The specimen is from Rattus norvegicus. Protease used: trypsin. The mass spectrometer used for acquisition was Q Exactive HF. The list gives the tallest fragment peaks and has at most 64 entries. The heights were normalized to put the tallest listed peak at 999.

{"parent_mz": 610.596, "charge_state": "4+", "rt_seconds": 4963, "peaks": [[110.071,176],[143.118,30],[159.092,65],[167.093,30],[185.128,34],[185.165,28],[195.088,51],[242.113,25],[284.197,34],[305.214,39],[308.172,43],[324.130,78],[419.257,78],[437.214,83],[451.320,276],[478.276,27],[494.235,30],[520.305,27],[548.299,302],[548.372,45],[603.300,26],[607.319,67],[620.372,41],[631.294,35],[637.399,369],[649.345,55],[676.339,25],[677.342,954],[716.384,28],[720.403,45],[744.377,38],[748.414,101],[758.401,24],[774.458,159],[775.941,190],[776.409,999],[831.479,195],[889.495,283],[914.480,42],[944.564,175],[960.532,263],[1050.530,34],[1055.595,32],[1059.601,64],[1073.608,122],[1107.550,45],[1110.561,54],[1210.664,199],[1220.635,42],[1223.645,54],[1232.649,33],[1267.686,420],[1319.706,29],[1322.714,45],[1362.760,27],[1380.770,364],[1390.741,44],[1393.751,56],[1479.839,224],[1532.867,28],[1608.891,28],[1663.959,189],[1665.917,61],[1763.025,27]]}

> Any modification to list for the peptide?
Yes, record a TMTpro tag on the N-terminus and a TMTpro tag on K16.

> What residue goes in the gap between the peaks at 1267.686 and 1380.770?
Measured gap 113.084 versus residue mass 113.084: a match to leucine or isoleucine (L/I).

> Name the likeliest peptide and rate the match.
1. [+304.2071]-NEEVLAVLGHELGHWK[+304.2071] (confidence 99%)

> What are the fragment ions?
ion	m/z
imm. H	110.071
imm. W	159.092
internal-GH-CO	167.093
internal-LA	185.128
internal-GH	195.088
internal-VLA	284.197
cleaved tag	305.214
internal-LGH	308.172
internal-GHE	324.130
b(1)	419.257
internal-LGHE	437.214
y(1)	451.320
a(2)	520.305
b(2)	548.299
y(2)-NH3	620.372
y(2)	637.399
a(3)	649.345
b(3)	677.342
b(11)++	748.414
b(4)-H2O	758.401
y(3)	774.458
y(11)++	775.941
b(4)	776.409
y(4)	831.479
b(5)	889.495
y(5)	944.564
b(6)	960.532
y(6)-H2O	1055.595
b(7)	1059.601
y(6)	1073.608
y(7)	1210.664
y(8)	1267.686
y(9)-H2O	1362.760
y(9)	1380.770
y(10)	1479.839
y(11)-H2O	1532.867
b(12)	1608.891
y(12)	1663.959
b(13)	1665.917
y(13)	1763.025